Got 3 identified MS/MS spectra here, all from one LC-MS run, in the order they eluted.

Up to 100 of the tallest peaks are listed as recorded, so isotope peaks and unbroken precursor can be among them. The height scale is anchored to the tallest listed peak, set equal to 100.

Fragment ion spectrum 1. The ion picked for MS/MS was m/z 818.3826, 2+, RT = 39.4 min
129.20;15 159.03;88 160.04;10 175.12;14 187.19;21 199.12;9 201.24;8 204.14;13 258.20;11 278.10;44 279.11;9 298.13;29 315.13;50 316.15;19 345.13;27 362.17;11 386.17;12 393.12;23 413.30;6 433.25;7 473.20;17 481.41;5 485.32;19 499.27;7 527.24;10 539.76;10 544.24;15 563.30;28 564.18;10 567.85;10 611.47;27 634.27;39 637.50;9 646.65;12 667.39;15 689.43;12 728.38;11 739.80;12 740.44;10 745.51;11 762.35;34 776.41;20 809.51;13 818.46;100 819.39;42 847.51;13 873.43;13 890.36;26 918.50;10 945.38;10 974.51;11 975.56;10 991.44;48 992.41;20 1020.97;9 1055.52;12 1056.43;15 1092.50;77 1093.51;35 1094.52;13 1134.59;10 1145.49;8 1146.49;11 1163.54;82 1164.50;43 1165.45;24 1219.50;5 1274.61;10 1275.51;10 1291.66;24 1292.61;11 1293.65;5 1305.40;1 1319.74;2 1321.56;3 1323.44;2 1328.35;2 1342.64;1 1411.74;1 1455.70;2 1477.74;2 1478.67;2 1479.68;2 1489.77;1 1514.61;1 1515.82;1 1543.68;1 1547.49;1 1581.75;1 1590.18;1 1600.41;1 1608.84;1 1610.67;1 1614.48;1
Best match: SAWQATTQQAGLDCR
Estimated probability: 90%
Peak assignments: 175.12 y(1)+ | 278.10 y(2)+ | 345.13 b(3)+ | 393.12 y(3)+ | 473.20 b(4)+ | 527.24 b(5)-NH3+ | 544.24 b(5)+ | 563.30 y(5)+ | 564.18 y(5)+ 13C | 634.27 y(6)+ | 728.38 b(7)-H2O+ | 739.80 y(13)++ | 762.35 y(7)+ | 809.51 p-H2O++ | 873.43 y(8)-NH3+ | 890.36 y(8)+ | 974.51 y(9)-NH3+ or a(9)+ | 991.44 y(9)+ | 992.41 y(9)+ 13C | 1055.52 b(10)-H2O+ | 1056.43 b(10)-NH3+ | 1092.50 y(10)+ | 1093.51 y(10)+ 13C | 1145.49 y(11)-H2O+ | 1146.49 y(11)-NH3+ | 1163.54 y(11)+ | 1164.50 y(11)+ 13C | 1274.61 y(12)-NH3+ | 1291.66 y(12)+ | 1292.61 y(12)+ 13C | 1477.74 y(13)+ | 1478.67 y(13)+ 13C

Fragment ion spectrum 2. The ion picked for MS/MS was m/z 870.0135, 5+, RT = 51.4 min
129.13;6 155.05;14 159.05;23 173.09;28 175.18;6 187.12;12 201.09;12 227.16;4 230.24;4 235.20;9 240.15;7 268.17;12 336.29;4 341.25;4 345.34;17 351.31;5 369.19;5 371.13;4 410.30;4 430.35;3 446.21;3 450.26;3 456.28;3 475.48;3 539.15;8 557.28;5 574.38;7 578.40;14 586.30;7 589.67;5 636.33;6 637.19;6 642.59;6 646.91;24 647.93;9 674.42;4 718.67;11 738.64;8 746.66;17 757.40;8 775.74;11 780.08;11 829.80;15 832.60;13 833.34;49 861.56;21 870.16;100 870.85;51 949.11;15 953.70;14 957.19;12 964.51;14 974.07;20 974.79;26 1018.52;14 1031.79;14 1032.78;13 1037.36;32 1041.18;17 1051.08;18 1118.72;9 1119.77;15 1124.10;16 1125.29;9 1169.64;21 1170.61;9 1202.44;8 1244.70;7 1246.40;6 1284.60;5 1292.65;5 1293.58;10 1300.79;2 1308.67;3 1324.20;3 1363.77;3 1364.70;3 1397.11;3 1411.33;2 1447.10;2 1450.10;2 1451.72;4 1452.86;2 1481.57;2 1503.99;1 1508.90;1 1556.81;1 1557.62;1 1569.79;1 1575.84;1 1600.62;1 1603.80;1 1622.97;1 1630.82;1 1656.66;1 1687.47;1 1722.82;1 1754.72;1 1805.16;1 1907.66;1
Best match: SVPGITSTPHPMDHPSAFYSPPHNGLLTDHHESLDNDVAR
Estimated probability: 90%
Share of listed intensity explained: 27%
Stretches of unproven order: S1-V2, P3-G4, I5-S7, T8-P9, P11-P15, S16-F18, P21-H23, N24-L27, T28-D29, E32-D35, N36-D37, V38-A39
Peak assignments: 159.05 a(2)+ | 173.09 y(3)++ | 175.18 y(1)+ | 187.12 b(2)+ | 341.25 b(4)+ | 345.34 y(3)+ | 557.28 y(5)-NH3+ | 574.38 y(5)+ | 578.40 y(10)++ | 642.59 b(7)+ | 646.91 y(11)++ | 746.66 y(20)+++ | 775.74 y(21)+++ | 829.80 y(22)+++ | 953.70 y(17)++ | 1018.52 y(9)+ | 1124.10 y(30)+++ | 1169.64 y(31)+++ | 1292.65 y(11)+ | 1308.67 y(23)-H2O++ | 1397.11 y(25)++ | 1508.90 y(13)+

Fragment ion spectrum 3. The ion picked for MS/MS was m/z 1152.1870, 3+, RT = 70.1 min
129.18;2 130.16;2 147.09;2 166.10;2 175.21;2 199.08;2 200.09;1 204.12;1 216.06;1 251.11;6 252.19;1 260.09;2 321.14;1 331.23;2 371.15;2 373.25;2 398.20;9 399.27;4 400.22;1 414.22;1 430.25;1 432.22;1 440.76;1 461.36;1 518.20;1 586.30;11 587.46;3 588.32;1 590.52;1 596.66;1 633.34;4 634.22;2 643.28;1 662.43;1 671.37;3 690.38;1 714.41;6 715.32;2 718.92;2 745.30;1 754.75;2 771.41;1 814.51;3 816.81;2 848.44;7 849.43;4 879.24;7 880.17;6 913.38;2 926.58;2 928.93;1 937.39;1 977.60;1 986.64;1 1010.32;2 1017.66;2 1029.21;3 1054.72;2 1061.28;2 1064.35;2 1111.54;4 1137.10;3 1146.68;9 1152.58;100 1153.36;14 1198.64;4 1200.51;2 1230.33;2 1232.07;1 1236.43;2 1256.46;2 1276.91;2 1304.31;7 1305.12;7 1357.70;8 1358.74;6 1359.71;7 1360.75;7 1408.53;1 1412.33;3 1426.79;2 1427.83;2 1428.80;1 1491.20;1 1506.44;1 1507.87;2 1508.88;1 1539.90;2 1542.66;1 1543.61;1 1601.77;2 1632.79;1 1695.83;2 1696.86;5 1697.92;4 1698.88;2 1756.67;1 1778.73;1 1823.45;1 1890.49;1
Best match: PTGDFDSKPSWADQVEEEGEDDKCVTSELLK
Estimated probability: 90%
Peak assignments: 147.09 y(1)+ | 199.08 b(2)+ | 260.09 y(2)+ | 371.15 b(4)+ | 373.25 y(3)+ | 518.20 b(5)+ | 633.34 b(6)+ | 634.22 b(6)+ 13C | 690.38 y(6)+ | 718.92 y(13)++ | 771.41 y(7)-H2O+ | 816.81 b(15)++ | 1010.32 b(18)++ | 1200.51 b(11)-H2O+ | 1304.31 y(23)++ | 1542.66 y(27)++

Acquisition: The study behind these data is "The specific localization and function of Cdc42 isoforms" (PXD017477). Sample source (organism): Homo sapiens. Experimental condition: strain: HEK; material: cell lysate; extract: GFP-Trap immunoprecipitation, on-bead trypsin/LysC digest; time: 2 days after transfection. Protease: trypsin. Setup: Orbitrap Fusion, HCD. The fragment scans are low resolution (about ±0.5 m/z).